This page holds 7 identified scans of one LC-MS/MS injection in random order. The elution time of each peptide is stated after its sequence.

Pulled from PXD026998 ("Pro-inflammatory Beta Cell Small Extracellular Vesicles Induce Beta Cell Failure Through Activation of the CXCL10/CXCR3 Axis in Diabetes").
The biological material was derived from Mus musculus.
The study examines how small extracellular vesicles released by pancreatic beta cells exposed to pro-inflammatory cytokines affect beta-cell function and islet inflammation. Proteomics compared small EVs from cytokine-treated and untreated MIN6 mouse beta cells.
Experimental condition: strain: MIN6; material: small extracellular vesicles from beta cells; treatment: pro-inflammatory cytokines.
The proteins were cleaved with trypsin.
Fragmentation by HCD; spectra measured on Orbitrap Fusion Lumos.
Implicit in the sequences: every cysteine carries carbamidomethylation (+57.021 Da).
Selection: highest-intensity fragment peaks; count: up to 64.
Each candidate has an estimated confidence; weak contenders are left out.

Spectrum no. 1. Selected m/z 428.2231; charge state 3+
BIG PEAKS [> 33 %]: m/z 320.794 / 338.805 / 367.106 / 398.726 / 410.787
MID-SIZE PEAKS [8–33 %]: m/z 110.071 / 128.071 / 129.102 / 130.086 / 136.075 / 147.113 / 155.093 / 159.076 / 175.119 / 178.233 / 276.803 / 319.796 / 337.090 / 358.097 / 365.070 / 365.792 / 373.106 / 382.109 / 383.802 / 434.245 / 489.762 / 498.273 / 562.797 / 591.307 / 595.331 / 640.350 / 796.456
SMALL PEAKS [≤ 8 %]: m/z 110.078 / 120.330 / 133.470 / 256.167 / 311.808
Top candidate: TGEQAPSSPPRR (prob. 99%)
Labelled peaks: 159.08: b2 | 175.12: y1 | 398.73: y7++ | 434.25: y8++ | 489.76: y9-NH3++ | 498.27: y9++ | 562.80: y10++ | 591.31: y11++ | 595.33: y5-NH3
tR = 18.6 min

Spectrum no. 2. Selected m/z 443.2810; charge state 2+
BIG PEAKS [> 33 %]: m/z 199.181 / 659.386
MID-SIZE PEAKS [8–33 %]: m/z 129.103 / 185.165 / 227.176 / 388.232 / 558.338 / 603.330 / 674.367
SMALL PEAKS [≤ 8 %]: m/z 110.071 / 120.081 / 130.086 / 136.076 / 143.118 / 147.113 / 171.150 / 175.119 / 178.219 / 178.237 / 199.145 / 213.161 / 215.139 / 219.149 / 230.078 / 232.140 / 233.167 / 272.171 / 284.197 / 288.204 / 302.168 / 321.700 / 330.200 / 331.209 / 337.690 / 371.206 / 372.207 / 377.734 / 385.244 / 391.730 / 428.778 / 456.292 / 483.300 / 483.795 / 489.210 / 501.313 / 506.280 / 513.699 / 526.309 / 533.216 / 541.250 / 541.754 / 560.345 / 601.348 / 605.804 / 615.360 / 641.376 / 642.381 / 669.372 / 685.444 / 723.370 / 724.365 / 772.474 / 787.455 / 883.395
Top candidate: LITGLGVGR (prob. 99%)
Labelled peaks: 175.12: y1 | 199.18: a2 | 215.14: IT internal | 227.18: b2 | 232.14: y2 | 330.20: y7++ | 331.21: y3 | 371.21: y4-NH3 | 377.73: y8-H2O++ | 385.24: b4 | 388.23: y4 | 501.31: y5 | 558.34: y6 | 641.38: y7-H2O | 659.39: y7 | 772.47: y8
tR = 51.3 min

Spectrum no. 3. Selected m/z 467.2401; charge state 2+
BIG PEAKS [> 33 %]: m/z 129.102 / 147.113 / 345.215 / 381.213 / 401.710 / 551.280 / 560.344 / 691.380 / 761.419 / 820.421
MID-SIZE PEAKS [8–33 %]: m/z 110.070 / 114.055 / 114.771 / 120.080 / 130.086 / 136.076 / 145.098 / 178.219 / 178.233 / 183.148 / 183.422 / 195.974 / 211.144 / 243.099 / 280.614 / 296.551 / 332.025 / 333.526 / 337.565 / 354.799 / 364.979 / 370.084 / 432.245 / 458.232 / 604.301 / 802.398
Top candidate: (ac)-AEMKSPTK (prob. 99%)
Labelled peaks: 114.06: b1 | 129.10: y1-H2O | 130.09: y1-NH3 | 147.11: y1 | 243.10: b2 | 345.22: y3 | 401.71: y7-H2O++ | 432.25: y4 | 458.23: prec-H2O++ | 560.34: y5 | 691.38: y6 | 802.40: y7-H2O | 820.42: y7
tR = 24.2 min

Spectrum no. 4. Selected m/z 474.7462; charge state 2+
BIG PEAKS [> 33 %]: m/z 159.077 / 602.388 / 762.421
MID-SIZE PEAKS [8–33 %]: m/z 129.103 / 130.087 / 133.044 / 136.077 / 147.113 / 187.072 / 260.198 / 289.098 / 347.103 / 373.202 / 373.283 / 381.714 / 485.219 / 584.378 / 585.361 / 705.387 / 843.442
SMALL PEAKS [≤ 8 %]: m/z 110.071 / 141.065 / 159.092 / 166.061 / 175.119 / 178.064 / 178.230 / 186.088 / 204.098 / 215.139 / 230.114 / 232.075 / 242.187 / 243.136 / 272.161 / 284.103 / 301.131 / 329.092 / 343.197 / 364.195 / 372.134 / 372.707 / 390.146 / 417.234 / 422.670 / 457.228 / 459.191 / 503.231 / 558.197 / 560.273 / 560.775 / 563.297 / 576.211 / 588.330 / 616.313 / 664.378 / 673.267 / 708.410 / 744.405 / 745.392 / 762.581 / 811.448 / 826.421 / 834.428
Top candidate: DACQTLLK (prob. 99%)
Labelled peaks: 129.10: y1-H2O | 130.09: y1-NH3 | 133.04: immonium C(cam) | 147.11: y1 | 159.08: a2 | 187.07: b2 | 215.14: TL internal | 230.11: QT internal | 232.08: AC internal | 242.19: y2-H2O | 260.20: y2 | 289.10: CQ internal | 329.09: b3-H2O | 343.20: QTL internal | 347.10: b3 | 372.13: CQT-H2O internal | 372.71: y6-H2O++ | 373.20: y6-NH3++ | 373.28: y3 | 381.71: y6++ | 390.15: CQT internal | 417.23: y7++ | 503.23: CQTL internal | 558.20: b5-H2O | 576.21: b5 | 584.38: y5-H2O | 585.36: y5-NH3 | 602.39: y5 | 744.41: y6-H2O | 745.39: y6-NH3 | 762.42: y6
tR = 38.9 min

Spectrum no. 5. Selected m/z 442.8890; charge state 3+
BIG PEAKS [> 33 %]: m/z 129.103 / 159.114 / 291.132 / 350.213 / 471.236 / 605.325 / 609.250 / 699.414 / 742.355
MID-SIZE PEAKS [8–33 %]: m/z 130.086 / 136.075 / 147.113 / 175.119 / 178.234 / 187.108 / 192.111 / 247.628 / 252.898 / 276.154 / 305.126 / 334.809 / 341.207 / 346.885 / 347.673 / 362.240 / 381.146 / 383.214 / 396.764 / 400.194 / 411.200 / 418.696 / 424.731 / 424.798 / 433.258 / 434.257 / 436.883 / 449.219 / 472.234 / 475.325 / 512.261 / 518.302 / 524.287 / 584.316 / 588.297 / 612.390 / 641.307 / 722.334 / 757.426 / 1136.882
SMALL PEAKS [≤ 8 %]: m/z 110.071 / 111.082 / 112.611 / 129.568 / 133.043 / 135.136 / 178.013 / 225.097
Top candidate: YRECLSNKEK (prob. 99%)
Labelled peaks: 129.10: y1-H2O | 130.09: y1-NH3 | 133.04: immonium C(cam) | 136.08: immonium Y | 147.11: y1 | 276.15: y2 | 305.13: b4++ | 436.88: prec-H2O+++ | 449.22: b3 | 518.30: y4 | 588.30: y5-NH3 | 605.33: y5 | 609.25: b4 | 722.33: b5
tR = 17.7 min

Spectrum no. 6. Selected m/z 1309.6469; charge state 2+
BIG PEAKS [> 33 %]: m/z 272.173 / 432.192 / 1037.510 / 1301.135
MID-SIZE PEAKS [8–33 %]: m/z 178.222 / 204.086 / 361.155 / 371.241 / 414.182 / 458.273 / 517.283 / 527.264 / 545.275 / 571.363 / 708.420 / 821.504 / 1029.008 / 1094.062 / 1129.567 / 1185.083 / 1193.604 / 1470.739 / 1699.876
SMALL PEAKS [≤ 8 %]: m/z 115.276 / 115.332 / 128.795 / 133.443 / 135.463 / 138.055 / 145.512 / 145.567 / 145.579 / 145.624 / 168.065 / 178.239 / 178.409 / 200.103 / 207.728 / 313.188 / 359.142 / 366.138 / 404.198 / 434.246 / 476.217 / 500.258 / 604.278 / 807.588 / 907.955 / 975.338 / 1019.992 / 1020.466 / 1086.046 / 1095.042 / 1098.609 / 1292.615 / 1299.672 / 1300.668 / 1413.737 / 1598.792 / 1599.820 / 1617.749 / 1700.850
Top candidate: TMQALPYNTQGNSNNYLHLSVPR (prob. 99%)
Labelled peaks: 200.10: QA internal | 272.17: y2 | 313.19: QAL internal | 361.16: b3 | 371.24: y3 | 404.20: a4 | 414.18: b4-H2O | 432.19: b4 | 458.27: y4 | 476.22: PYNT internal | 517.28: a5 | 527.26: b5-H2O | 545.28: b5 | 571.36: y5 | 604.28: PYNTQ internal | 708.42: y6 | 821.50: y7 | 1020.47: b9 | 1029.01: y18-NH3++ | 1037.51: y18++ | 1094.06: y19++ | 1098.61: y9 | 1129.57: y20++ | 1185.08: y21-NH3++ | 1193.60: y21++ | 1299.67: y11 | 1300.67: y11 M+1 | 1301.14: prec-NH3++ | 1413.74: y12 | 1470.74: y13 | 1598.79: y14 | 1699.88: y15
tR = 72.1 min

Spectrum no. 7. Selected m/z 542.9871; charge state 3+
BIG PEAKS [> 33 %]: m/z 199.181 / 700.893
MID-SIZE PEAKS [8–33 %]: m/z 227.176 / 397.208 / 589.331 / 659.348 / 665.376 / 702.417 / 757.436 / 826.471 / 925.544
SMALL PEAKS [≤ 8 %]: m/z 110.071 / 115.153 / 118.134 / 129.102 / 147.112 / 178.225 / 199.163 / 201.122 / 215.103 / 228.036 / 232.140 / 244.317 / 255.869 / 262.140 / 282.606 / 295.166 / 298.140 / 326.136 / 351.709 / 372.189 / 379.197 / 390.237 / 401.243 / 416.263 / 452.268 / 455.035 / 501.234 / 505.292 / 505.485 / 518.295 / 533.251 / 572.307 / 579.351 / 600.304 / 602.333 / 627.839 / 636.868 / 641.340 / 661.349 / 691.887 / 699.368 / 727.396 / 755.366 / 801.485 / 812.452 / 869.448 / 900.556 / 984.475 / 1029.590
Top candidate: IIAGDKEVVIAQKDK (prob. 99%)
Labelled peaks: 129.10: y1-H2O | 147.11: y1 | 199.18: a2 | 227.18: b2 | 262.14: y2 | 295.17: y5++ | 351.71: y6++ | 372.19: QKD internal | 390.24: y3 | 401.24: y7++ | 505.29: y14+++ | 518.30: y4 | 572.31: y5-NH3 | 579.35: y10++ | 589.33: y5 | 636.87: y11++ | 665.38: y12++ | 691.89: y13-H2O++ | 700.89: y13++ | 702.42: y6 | 727.40: b7 | 757.44: y14++ | 801.49: y7 | 826.47: b8 | 900.56: y8 | 925.54: b9 | 1029.59: y9
tR = 36.8 min